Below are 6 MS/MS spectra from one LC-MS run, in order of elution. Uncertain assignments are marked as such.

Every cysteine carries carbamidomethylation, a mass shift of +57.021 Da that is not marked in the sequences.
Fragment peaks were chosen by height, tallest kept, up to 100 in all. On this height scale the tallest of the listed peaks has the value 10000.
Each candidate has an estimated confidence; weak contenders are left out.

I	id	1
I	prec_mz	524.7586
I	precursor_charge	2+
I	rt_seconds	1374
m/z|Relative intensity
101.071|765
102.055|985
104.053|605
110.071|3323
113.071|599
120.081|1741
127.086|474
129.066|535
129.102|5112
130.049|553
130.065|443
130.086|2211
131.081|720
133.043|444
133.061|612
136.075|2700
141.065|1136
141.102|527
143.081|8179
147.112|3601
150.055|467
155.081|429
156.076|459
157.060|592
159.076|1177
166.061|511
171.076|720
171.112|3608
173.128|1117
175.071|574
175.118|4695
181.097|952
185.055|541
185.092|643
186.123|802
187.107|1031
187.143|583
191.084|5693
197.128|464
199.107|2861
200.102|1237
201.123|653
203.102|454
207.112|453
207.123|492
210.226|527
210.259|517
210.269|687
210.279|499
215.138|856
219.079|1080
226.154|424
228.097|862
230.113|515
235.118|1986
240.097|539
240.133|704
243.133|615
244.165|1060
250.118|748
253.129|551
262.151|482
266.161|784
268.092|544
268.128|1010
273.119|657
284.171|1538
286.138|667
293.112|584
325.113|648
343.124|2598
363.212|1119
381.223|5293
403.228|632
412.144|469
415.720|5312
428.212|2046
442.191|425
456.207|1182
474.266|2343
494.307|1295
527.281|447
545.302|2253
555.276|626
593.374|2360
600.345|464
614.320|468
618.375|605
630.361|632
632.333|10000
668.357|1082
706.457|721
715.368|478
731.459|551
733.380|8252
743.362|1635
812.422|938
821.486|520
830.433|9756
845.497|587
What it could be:
* SMPTSAAIDR, confident
Calculated monoisotopic mass: 1047.5019 Da
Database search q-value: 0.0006
Precursor neutral mass: 1047.503 Da
Ion assignments:
- y6, 632.333
- y8, 830.433
- y7, 733.380
- a2, 191.084
- y8^2, 415.720
- y1, 175.118
- y4, 474.266
- y5, 545.302
- internal PTSAA, 428.212
- b2, 219.079
- internal PTS-H2O, 268.128
- y8-H2O, 812.422
- internal PTS, 286.138
- y2-NH3, 273.119
- y3, 403.228
- imm M, 104.053
- internal SAA, 230.113
- y7-H2O, 715.368
- y6-H2O, 614.320

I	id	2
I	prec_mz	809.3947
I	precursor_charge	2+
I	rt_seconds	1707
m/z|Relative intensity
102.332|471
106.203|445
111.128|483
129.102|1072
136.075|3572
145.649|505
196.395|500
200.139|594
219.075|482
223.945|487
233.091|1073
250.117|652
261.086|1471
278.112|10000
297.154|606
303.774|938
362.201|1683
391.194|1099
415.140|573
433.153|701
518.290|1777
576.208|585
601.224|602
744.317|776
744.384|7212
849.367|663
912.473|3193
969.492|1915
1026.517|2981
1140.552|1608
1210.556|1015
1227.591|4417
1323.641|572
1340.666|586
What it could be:
* YNISNGGPAPEGVTNK, confident
Calculated monoisotopic mass: 1616.7794 Da
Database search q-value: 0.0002
Precursor neutral mass: 1616.775 Da
Ion assignments:
- b2, 278.112
- y7, 744.384
- y13, 1227.591
- imm Y, 136.075
- y9, 912.473
- y11, 1026.517
- y10, 969.492
- y5, 518.290
- y3, 362.201
- y12, 1140.552
- b2-NH3, 261.086
- b3, 391.194
- y1-H2O, 129.102
- y13-NH3, 1210.556
- a2, 250.117
- y14, 1340.666
- y14-NH3, 1323.641

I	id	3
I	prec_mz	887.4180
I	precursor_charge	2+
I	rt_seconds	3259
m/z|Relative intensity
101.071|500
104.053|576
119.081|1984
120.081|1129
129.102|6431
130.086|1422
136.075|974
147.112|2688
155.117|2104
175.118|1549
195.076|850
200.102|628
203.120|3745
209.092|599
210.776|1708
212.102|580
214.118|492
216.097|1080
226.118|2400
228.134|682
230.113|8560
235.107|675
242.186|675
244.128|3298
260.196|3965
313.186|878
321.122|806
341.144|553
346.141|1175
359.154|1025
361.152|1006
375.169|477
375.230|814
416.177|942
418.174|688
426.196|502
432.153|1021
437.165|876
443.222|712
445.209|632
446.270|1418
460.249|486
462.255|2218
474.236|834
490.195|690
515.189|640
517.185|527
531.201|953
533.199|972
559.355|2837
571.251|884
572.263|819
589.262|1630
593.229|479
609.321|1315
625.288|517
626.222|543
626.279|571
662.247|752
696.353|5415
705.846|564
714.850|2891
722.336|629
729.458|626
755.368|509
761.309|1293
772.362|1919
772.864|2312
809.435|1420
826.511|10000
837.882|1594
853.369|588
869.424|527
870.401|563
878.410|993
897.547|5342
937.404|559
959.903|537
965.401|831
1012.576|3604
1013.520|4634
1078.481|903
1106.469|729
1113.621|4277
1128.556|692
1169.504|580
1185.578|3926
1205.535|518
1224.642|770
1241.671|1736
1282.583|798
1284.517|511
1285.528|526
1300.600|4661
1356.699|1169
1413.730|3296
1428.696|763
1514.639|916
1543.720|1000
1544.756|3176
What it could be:
* VMDKDGDGFISFSDLK, confident
Calculated monoisotopic mass: 1772.8291 Da
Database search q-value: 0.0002
Precursor neutral mass: 1772.821 Da
Ion assignments:
- y1-H2O, 129.102
- y6, 696.353
- y12, 1300.600
- y9, 1013.520
- y2, 260.196
- y11, 1185.578
- a2, 203.120
- y13^2, 714.850
- y1, 147.112
- y14^2+i, 772.864
- y4, 462.255
- y14^2, 772.362
- b5, 589.262
- y15^2, 837.882
- y1-NH3, 130.086
- y7, 809.435
- y5, 609.321
- b7, 761.309
- b3, 346.141
- imm F, 120.081
- internal DKD, 359.154
- y14, 1543.720
- prec-H2O^2, 878.410
- internal DKDG, 416.177
- b14, 1514.639
- b10, 1078.481
- b5-H2O, 571.251
- internal SFSD, 437.165
- b4, 474.236
- b9, 965.401
- y12-H2O, 1282.583
- y13, 1428.696
- y10, 1128.556
- internal MDKD, 490.195
- y2-H2O, 242.186
- imm M, 104.053
- y13-H2O^2, 705.846
- a9, 937.404
- internal MDK, 375.169

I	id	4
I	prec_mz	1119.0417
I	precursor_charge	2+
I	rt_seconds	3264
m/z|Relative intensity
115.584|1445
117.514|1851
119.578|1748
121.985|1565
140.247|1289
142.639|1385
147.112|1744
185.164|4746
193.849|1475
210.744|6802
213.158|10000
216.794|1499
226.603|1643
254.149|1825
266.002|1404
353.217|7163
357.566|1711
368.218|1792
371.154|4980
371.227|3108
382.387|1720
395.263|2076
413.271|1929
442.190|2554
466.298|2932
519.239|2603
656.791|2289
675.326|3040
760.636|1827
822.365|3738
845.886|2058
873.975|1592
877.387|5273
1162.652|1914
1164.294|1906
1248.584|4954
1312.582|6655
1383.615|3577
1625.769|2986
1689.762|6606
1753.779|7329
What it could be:
* VIISAPSADAPM[Oxidation]FVM[Oxidation]GVNEEK, fairly confident
Calculated monoisotopic mass: 2236.0756 Da
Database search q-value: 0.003
Precursor neutral mass: 2236.069 Da
Ion assignments:
- b2, 213.158
- y16, 1753.779
- y11, 1312.582
- y16-CH4SO, 1689.762
- y16^2, 877.387
- internal PSAD, 371.154
- y11-CH4SO, 1248.584
- a2, 185.164
- y7, 822.365
- y12, 1383.615
- y6, 675.326
- b5-H2O, 466.298
- y4, 519.239
- internal PSADA, 442.190
- y11^2, 656.791
- b4-H2O, 395.263
- b4, 413.271
- y1, 147.112

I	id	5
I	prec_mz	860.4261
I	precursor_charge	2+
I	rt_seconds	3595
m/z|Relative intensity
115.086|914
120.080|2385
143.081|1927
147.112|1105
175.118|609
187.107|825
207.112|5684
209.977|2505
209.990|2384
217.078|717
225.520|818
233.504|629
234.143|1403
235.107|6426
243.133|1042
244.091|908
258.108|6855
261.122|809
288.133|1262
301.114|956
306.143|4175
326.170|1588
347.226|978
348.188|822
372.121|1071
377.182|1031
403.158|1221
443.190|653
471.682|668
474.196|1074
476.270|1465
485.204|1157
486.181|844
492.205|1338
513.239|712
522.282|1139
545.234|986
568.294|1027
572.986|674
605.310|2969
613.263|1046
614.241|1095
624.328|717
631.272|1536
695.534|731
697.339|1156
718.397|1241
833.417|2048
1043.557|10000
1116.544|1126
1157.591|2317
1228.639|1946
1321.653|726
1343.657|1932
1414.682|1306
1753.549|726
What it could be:
* SFAADANPIDIEELSK, confident
Calculated monoisotopic mass: 1718.8363 Da
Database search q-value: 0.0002
Precursor neutral mass: 1718.838 Da
Ion assignments:
- y9, 1043.557
- internal AAD, 258.108
- b2, 235.107
- a2, 207.112
- b3, 306.143
- y5, 605.310
- imm F, 120.080
- y10, 1157.591
- y7, 833.417
- y11, 1228.639
- y12, 1343.657
- internal AA, 143.081
- internal PID, 326.170
- y4, 476.270
- y2, 234.143
- b5, 492.205
- y13, 1414.682
- b3-H2O, 288.133
- y6, 718.397
- internal PIDIEE, 697.339
- y9^2, 522.282
- y1, 147.112
- b5-H2O, 474.196
- internal IE, 243.133
- b4, 377.182
- internal PIDIE, 568.294
- b6-H2O, 545.234
- y3, 347.226
- internal DAN, 301.114
- internal AA-CO, 115.086

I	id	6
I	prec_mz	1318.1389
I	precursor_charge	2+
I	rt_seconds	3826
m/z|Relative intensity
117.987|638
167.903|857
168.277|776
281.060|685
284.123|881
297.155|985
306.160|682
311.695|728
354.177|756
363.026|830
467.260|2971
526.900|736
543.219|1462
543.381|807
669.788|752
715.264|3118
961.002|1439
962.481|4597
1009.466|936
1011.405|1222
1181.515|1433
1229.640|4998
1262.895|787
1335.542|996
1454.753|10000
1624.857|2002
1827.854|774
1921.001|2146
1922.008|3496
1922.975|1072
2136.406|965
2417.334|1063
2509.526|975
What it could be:
* GDPGEMGAPGAAGLPGAPGLPGPPGPMGPR, tentative
Precursor neutral mass: 2634.263 Da
Ion assignments:
- y16, 1454.753
- y13, 1229.640
- y10, 962.481
- y22+i, 1922.008
- b8, 715.264
- internal PGAAGL, 467.260
- y22, 1921.001
- y18, 1624.857
- internal PGEMGA, 543.219
- y22^2, 961.002
- b14, 1181.515
- b12, 1011.405
- internal APGA, 297.155
- internal PGE, 284.123
- b22, 1827.854
- internal PGAAG, 354.177

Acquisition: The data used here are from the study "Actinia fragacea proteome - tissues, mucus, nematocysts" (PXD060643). This one is from Actinia fragacea. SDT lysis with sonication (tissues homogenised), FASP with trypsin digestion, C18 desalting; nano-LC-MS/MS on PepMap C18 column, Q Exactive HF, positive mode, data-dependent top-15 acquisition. Conditions of this sample: extract: SDT buffer protein extract, trypsin digest. Enzyme used for proteolysis: trypsin. MS instrument: Q Exactive HF.